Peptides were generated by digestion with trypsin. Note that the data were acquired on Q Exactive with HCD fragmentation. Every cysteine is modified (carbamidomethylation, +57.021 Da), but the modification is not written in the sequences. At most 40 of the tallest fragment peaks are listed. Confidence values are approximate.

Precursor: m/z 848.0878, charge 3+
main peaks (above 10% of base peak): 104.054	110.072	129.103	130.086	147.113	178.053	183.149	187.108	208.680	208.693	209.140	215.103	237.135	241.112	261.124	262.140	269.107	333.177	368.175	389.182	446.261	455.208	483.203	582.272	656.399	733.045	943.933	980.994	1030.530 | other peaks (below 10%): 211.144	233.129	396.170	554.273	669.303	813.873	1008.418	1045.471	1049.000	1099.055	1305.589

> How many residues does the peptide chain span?
The peptide has 23 residues.

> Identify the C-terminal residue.
Lysine, i.e. K.

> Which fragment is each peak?
147.113	y1
262.140	y2
333.177	y3
446.261	y4
656.399	y6
980.994	y18^2
1030.530	y19^2
1099.055	y20^2
733.045	y20^3
215.103	b2
483.203	b4
582.272	b5
669.303	b6
813.873	b15^2
943.933	b17^2
1049.000	b19^2
129.103	y1-H2O
130.086	y1-NH3
187.108	a2
455.208	a4
554.273	a5
183.149	internal PL-CO
209.140	internal HV-CO
211.144	internal PL
233.129	internal PY-CO
237.135	internal HV
241.112	internal MH-CO
261.124	internal PY
269.107	internal MH
368.175	internal VMH
104.054	immonium M
110.072	immonium H

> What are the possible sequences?
1. DVMHVSGATDCSRPLPYPIIADK: 0.99